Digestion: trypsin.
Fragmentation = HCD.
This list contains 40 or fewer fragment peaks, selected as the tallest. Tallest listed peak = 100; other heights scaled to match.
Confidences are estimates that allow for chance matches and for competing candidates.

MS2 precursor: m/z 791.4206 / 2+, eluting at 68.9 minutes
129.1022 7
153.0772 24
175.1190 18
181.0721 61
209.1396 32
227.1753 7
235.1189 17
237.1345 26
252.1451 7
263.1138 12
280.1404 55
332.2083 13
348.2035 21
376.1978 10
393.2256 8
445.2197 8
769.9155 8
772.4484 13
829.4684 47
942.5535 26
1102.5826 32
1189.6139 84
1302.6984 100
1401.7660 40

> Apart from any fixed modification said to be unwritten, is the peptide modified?
Yes - carbamylation on the N-terminus and carbamidomethylation on C5.

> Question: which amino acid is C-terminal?
It is arginine (R).

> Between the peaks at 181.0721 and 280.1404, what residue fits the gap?
It works out to 99.0683, which fits valine (V) (residue mass 99.0684).

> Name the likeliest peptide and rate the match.
[+43.0058]-HVLSC[+57.0215]LGGGLALWR
Confidence in the match: 0.99

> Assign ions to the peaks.
a1	153.0772
y1	175.1190
b1	181.0721
a2	252.1451
b2	280.1404
b3	393.2256
y7	772.4484
y8	829.4684
y9	942.5535
y10	1102.5826
y11	1189.6139
y12	1302.6984
y13	1401.7660

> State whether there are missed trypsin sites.
No.

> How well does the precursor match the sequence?
Calculated m/z: 791.4196; error: +1.3 ppm.